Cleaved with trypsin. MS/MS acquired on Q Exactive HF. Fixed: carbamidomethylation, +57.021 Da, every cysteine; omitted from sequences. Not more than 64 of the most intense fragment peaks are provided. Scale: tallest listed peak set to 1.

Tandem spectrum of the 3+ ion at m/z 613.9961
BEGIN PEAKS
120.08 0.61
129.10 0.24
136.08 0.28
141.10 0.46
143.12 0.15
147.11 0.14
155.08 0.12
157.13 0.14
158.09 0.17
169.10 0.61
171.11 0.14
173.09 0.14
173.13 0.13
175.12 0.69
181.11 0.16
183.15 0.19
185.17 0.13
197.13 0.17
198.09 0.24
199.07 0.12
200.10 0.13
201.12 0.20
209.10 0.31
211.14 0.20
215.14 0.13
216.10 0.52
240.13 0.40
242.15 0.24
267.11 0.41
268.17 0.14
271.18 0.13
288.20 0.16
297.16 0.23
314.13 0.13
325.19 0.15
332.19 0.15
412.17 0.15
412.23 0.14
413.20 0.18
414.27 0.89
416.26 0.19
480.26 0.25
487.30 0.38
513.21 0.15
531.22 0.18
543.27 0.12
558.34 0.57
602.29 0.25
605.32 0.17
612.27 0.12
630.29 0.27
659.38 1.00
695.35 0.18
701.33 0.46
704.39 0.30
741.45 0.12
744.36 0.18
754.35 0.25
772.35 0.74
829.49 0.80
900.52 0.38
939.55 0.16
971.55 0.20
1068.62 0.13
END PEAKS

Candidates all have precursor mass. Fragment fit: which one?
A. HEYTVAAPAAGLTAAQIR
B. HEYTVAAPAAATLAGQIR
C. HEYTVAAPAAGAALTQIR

Chosen: A (HEYTVAAPAAGLTAAQIR). Tally of matched b and y ions: 15 for A, 12 for B and 12 for C.

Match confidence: confident
Fragment ions:
136.08  Imm-Y
141.10  int AP-CO
143.12  int VA-CO
155.08  int TA-H2O
158.09  y1-NH3
169.10  int AP
171.11  int VA
173.09  int TA
173.13  int TV-CO
175.12  y1
197.13  int LT-H2O
200.10  int AQ
201.12  int TV
215.14  int LT
240.13  int AAP
242.15  int QI
267.11  b2
271.18  y2-NH3
288.20  y2
297.16  int PAAG
412.17  b3-H2O
416.26  y3
487.30  y4
513.21  b4-H2O
531.22  b4
558.34  y5
602.29  a5
612.27  b5-H2O
630.29  b5
659.38  y6
701.33  b6
754.35  b7-H2O
772.35  b7
829.49  y8
900.52  y9
971.55  y10
1068.62  y11